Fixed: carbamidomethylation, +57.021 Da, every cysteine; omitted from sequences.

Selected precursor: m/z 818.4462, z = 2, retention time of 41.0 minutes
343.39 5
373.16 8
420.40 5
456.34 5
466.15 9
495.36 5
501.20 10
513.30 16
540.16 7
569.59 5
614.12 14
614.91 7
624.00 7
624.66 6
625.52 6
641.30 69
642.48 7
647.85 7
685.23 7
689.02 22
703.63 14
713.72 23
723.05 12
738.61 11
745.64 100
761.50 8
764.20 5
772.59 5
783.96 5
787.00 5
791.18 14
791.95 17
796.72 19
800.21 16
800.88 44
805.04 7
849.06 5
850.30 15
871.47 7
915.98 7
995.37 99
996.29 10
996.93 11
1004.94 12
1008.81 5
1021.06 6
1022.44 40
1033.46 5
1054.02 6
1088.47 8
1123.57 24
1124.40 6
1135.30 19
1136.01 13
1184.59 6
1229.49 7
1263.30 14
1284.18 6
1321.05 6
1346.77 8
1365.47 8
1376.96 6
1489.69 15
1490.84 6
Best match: AQANQQPQGVLQLLQ
Estimated confidence: 99%
Modifications: none
Theoretical neutral mass: 1634.8740 Da
Precursor error: +2.3 ppm
Intensity explained: 38%
Backbone bonds with an ion: 6 of 14
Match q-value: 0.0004
What each peak is:
mz,ion
373.16,y3
495.36,b5-H2O
501.20,y4
513.30,b5
614.12,y5
641.30,b6
642.48,b6 isotope
995.37,y9
996.29,y9 isotope
1022.44,b10
1123.57,y10
1124.40,y10 isotope
1135.30,b11
1489.69,b14
1490.84,b14 isotope

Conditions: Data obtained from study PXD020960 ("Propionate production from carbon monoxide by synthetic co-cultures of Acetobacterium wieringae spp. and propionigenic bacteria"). The study covers Acetobacterium wieringae and Anaerotignum neopropionicum DSM 3847. Cell pellets lysed in SDS buffer with sonication; 60 µg protein run shortly on SDS-PAGE, lane cut into four slices, reduced, alkylated, in-gel trypsin digested, C18 cleanup; nanoLC C18 reversed phase, LTQ-Orbitrap XL positive mode, data-dependent CID MS/MS, label-free quantitation. The sample: strain: Acetobacterium wieringae strain JM + Anaerotignum neopropionicum DSM 3847; material: cell pellet; treatment: carbon monoxide with 20 mM acetate; medium: basal medium with 1 mM formate, 0.1 g/L yeast extract, 20 mM acetate, CO/N2/CO2 (50:30:20) headspace; time: day 4; extract: SDS lysate, in-gel trypsin digest; fraction: gel slice 2. The protein sample was treated with trypsin for digestion. Acquired with CID fragmentation. Fragment m/z values are accurate only to about 0.5.